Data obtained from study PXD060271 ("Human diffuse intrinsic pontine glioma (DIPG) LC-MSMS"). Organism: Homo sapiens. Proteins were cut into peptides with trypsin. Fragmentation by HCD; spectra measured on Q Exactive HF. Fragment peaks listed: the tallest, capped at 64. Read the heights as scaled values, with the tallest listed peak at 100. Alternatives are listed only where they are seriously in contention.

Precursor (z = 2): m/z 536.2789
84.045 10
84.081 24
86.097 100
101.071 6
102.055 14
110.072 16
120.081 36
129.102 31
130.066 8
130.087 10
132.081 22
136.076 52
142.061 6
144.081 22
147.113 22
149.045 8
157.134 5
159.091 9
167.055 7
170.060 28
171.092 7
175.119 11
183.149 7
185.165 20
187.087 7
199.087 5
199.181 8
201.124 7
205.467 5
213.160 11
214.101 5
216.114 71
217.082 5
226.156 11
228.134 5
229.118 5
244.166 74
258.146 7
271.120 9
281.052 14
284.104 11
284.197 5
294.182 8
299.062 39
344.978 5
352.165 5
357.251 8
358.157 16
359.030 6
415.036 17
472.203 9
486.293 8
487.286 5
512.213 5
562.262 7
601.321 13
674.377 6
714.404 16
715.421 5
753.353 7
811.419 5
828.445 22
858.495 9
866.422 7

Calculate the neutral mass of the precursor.
1070.543 Da [(m/z − 1.00728) × 2].

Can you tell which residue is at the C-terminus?
K = lysine.

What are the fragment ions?
* 147.113 = y1 +K
* 244.166 = y2 +P
* 357.251 = y3 +L
* 486.293 = y4 +E
* 601.321 = y5 +D
* 714.404 = y6 +L
* 828.445 = y7 +N
* 129.102 = y1-H2O
* 130.087 = y1-NH3
* 226.156 = y2-H2O
* 811.419 = y7-NH3
* 216.114 = a1
* 472.203 = internal-NLDE
* 84.045 = immonium E-H2O
* 84.081 = immonium K-NH3
* 86.097 = immonium L/I
* 102.055 = immonium E
* 159.091 = immonium W

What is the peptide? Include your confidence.
(+57.02)-WNLDELPK 90%

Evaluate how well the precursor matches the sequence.
The mass error is +3.3 ppm, as the calculated m/z is 536.2771.

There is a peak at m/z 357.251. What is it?
The signal at m/z 357.251 corresponds to y3, namely the last 3 residues (LPK), charge 1+.

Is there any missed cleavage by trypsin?
None were missed.

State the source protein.
Probable ATP-dependent RNA helicase DDX5 (DDX5, P17844), residues 46 to 53.